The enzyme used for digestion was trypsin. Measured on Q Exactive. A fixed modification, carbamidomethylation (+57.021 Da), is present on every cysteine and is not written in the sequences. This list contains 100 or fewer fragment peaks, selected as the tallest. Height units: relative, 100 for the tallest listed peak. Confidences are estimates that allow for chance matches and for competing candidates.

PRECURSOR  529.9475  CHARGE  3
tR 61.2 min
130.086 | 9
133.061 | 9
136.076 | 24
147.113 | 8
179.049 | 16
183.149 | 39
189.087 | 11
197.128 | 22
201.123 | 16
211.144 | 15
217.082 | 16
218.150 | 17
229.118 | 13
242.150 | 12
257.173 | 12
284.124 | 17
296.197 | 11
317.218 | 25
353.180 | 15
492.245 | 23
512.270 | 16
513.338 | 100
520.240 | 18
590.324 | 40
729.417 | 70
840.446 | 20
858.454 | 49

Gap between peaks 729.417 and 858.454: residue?
Taking the difference yields 129.037, in agreement with glutamate (E), residue mass 129.043.

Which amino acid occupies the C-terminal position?
Lysine (K).

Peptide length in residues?
The peptide is 15 residues long.

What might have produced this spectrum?
YGIGEPLESEPVVAK
Confidence: 99%

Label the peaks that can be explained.
130.086 [y1-NH3]; 136.076 [imm Y]; 147.113 [y1]; 183.149 [int PL-CO]; 189.087 [int ES-CO]; 197.128 [int PV]; 201.123 [y2-NH3]; 211.144 [int PL]; 217.082 [int ES]; 218.150 [y2]; 257.173 [y5++]; 284.124 [int GEP]; 296.197 [int PVV]; 317.218 [y3]; 492.245 [a5]; 513.338 [y5]; 520.240 [b5]; 729.417 [y7]; 840.446 [y8-H2O]; 858.454 [y8]

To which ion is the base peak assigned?
It is y5 at m/z 513.338: the last 5 residues (PVVAK), charge 1+.